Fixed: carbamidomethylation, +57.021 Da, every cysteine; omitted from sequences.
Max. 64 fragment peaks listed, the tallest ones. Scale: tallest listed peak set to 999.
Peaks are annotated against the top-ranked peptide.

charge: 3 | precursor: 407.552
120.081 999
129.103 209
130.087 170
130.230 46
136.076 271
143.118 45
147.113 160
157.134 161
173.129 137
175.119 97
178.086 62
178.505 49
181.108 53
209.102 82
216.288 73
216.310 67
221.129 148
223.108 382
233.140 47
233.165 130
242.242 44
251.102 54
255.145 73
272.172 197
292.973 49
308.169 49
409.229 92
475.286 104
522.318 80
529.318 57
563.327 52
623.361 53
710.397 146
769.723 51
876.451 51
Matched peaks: 175.119: y1 | 272.172: y2 | 409.229: y3 | 522.318: y4 | 623.361: y5 | 710.397: y6 | 255.145: y2-NH3 | 233.165: a2 | 223.108: int(SY-CO) | 251.102: int(SY) | 120.081: F immonium | 136.076: Y immonium
Match: FLSYSTLHPR (0.99)
Molecular formula: C57H85N15O15
Intensity explained: 57%
Bond coverage: 6 of 9
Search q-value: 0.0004
Organism: Proteus mirabilis
Order not shown by the fragments: F1-Y4

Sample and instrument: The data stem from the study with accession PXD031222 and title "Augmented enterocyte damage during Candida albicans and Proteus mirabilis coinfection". Species listed for the study: Candida albicans and Proteus mirabilis HI4320. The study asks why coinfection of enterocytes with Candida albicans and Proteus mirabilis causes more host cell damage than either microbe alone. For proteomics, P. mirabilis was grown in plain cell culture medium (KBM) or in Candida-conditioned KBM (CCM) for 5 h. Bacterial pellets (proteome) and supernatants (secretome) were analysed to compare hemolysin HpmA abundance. Experimental condition: strain: HI4320; medium: KBM cell culture medium; treatment: none (unconditioned medium); time: 5 h. Peptides were produced with trypsin as the protease. Recorded on Q Exactive HF.